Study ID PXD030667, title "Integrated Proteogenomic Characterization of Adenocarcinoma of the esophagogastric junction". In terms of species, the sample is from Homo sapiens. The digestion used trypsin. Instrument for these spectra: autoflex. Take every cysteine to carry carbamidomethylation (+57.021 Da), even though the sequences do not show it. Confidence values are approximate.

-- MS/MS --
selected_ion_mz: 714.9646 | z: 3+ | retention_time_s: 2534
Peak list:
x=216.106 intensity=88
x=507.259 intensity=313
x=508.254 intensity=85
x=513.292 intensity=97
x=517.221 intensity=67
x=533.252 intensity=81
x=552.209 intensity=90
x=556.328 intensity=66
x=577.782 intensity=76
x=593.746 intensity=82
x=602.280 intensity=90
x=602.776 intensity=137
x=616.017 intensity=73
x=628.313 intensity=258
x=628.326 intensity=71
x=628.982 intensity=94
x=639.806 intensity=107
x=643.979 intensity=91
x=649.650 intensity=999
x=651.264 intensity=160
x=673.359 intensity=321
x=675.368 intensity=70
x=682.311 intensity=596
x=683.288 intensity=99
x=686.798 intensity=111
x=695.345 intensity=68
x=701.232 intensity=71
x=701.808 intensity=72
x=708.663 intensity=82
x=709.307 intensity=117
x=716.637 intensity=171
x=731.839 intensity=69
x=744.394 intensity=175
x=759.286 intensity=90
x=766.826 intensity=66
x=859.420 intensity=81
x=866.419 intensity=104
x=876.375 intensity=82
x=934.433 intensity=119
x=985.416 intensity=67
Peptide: GWLRDPS(+79.97)AS(+79.97)PGDAGEQAIR
Reliability: 90%
Formula: C84H133N27O35P2
Error: -9.9 ppm
Share of listed intensity explained: 38%
Bond coverage: 6 of 18
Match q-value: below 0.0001
Protein: Vinculin (VCL, P18206)
Position in protein: 282-300
Taxon: Homo sapiens
Measured neutral mass: 2141.872 Da
Order taken from the database: G1-R4, P6-S9, P10-G11, G14-R19
Fragment annotation: 673.36 y6, 744.39 y7 +A, 859.42 y8 +D, 507.26 y10++ +PG, 513.29 b4, 628.33 b5 +D, 766.83 y15-H3PO4++, 593.75 b11-H3PO4++, 651.26 b12-H3PO4++, 686.80 b13-H3PO4++, 682.31 prec-H3PO4+++, 709.31 prec-NH3+++